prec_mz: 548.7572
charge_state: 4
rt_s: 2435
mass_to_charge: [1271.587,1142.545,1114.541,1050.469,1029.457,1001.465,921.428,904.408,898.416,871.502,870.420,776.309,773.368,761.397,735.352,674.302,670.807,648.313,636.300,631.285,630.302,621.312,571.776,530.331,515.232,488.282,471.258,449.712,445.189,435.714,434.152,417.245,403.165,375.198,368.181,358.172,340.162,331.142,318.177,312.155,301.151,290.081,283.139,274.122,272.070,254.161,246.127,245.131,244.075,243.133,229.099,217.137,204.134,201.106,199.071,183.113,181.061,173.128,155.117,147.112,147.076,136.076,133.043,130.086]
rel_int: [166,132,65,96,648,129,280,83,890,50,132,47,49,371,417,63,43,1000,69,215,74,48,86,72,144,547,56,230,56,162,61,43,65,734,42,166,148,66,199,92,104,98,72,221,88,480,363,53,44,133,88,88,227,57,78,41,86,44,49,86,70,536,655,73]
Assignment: RPHETGGYMLEC(+57.02)LC(+57.02)LGNGK
Posterior probability: 0.99
Formula: C91H146N28O29S3; Calculated monoisotopic mass: 2190.9973 Da; Precursor error: +1.1 ppm; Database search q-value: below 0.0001; Protein match: Fibronectin (Fn1, P11276); Residues: 157-175; Taxon: Mus musculus; Measured neutral mass: 2191.000 Da
Peaks accounted for:
130.086	y1-NH3+
133.043	Imm-C(cam)
136.076	Imm-Y
147.112	y1+
204.134	y2+
217.137	int(ML-CO)
243.133	int(LE)
245.131	int(ML)
246.127	int(C(+57.02)L-CO)
254.161	b2+
272.070	int(EC(+57.02)-H2O)
274.122	int(C(+57.02)L)
290.081	int(EC(+57.02))
301.151	y3-NH3+
318.177	y3+
331.142	int(C(+57.02)LG)
358.172	y4-NH3+
368.181	b7++
375.198	y4+
403.165	int(LEC(+57.02))
434.152	int(C(+57.02)LC(+57.02))
445.189	int(C(+57.02)LGN)
449.712	b8++
471.258	y5-NH3+
488.282	y5+
515.232	b9++
571.776	b10++
621.312	b5+
631.285	y6-NH3+
636.300	b11++
648.313	y6+
735.352	b7+
761.397	y7+
870.420	a8+
898.416	b8+
904.408	y8-NH3+
921.428	y8+
1001.465	a9+
1029.457	b9+
1050.469	y9+
1114.541	a10+
1142.545	b10+
1271.587	b11+

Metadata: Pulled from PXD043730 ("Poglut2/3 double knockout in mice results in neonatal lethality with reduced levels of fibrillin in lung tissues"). Taxonomy: Mus musculus. The digestion used trypsin. Run on Q Exactive, fragmented with HCD.